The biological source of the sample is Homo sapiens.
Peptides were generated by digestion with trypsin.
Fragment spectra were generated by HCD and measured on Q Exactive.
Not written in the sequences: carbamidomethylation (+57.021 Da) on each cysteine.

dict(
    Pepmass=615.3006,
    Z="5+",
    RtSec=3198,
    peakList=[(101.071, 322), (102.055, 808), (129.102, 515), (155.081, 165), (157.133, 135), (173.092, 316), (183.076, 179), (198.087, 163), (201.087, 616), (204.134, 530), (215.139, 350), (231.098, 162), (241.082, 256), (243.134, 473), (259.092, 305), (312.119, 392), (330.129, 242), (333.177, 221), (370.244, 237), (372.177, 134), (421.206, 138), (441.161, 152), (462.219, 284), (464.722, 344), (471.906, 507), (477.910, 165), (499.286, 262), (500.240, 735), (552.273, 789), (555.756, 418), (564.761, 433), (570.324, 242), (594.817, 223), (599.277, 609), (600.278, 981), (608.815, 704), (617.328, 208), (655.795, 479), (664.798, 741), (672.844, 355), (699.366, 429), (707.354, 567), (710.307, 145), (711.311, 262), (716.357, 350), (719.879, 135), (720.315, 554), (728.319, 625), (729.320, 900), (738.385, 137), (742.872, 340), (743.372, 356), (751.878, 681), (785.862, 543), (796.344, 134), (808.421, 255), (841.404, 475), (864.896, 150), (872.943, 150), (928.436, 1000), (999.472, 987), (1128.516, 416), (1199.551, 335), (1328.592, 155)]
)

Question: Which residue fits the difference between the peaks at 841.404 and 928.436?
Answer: Gap: 87.032 | Match: serine (S) | Residue mass: 87.032

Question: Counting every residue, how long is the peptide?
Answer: 27 residues.

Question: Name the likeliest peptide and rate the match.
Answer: KQLEAEKM(+15.99)ELQSALEEAEASLEHEEGK - high

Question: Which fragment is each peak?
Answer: imm. Q 101.071, imm. E 102.055, y(1)-H2O 129.102, EA-CO internal 173.092, EA-H2O internal 183.076, EA internal 201.087, y(2) 204.134, LE-CO internal 215.139, EE-CO internal 231.098, EE-H2O internal 241.082, LE internal 243.134, EE internal 259.092, EAE-H2O internal 312.119, EAE internal 330.129, y(3) 333.177, b(3) 370.244, LEE internal 372.177, y(7)++ 421.206, y(4) 462.219, y(8)++ 464.722, b(12)+++ 477.910, b(4) 499.286, y(9)++ 500.240, b(9)++ 552.273, y(10)-H2O++ 555.756, y(10)++ 564.761, b(5) 570.324, y(5) 599.277, y(11)++ 600.278, b(10)++ 608.815, y(12)-H2O++ 655.795, y(12)++ 664.798, b(11)++ 672.844, b(6) 699.366, b(12)-H2O++ 707.354, y(6)-H2O 710.307, b(12)++ 716.357, y(13)-H2O++ 720.315, y(6) 728.319, y(13)++ 729.320, b(13)-H2O++ 742.872, b(13)-NH3++ 743.372, b(13)++ 751.878, y(14)++ 785.862, b(14)++ 808.421, y(7) 841.404, y(16)++ 864.896, b(15)++ 872.943, y(8) 928.436, y(9) 999.472, y(10) 1128.516, y(11) 1199.551, y(12) 1328.592

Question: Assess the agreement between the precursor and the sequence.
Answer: Against the calculated m/z of 615.2994, the error is +2.0 ppm.

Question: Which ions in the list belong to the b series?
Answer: b3, b4, b5, b6, b9, b10, b11, b12, b13, b14 and b15.

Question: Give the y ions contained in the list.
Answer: y2, y3, y4, y5, y6, y7, y8, y9, y10, y11, y12, y13, y14 and y16.

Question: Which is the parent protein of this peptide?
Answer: Myosin-7 (MYH7, P12883), residues 1531 to 1557.